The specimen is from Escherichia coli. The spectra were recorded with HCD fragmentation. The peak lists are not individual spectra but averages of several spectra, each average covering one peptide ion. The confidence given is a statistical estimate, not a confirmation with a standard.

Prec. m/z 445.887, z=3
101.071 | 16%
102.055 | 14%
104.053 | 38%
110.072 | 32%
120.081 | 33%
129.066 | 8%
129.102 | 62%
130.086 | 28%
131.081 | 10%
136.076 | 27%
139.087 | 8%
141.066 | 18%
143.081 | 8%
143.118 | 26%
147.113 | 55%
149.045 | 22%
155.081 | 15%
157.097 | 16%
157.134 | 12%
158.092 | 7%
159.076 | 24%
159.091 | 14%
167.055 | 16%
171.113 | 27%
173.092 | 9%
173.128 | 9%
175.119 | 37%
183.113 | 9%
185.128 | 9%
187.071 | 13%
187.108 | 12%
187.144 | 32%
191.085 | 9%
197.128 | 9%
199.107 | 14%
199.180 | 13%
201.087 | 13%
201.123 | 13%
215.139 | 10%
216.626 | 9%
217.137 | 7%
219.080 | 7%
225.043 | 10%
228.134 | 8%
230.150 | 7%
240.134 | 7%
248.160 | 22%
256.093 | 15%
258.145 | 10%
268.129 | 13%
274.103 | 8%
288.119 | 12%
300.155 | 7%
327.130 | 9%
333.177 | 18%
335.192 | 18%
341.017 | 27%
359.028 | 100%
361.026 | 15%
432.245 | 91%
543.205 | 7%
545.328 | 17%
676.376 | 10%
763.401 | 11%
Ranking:
1. ADSAEVSMIPSTK	confident, 99%
Mods: none; Theoretical neutral mass: 1334.6388 Da; Matched intensity: 39%; Backbone bonds with an ion: 9 of 12; Species: Escherichia coli; Order taken from the database: A1-D2, A4-V6
Identified fragments:
- y1, 147.113
- y2, 248.160
- y3, 335.192
- y4, 432.245
- y4^2, 216.626
- y5, 545.328
- y6, 676.376
- y7, 763.401
- b2, 187.071
- b3, 274.103
- y1-18, 129.102
- y1-17, 130.086
- y2-18, 230.150
- b3-18, 256.093
- b4-18, 327.130
- a2, 159.076
- int. SAE, 288.119
- int. AEV, 300.155
- imm E, 102.055
- imm M, 104.053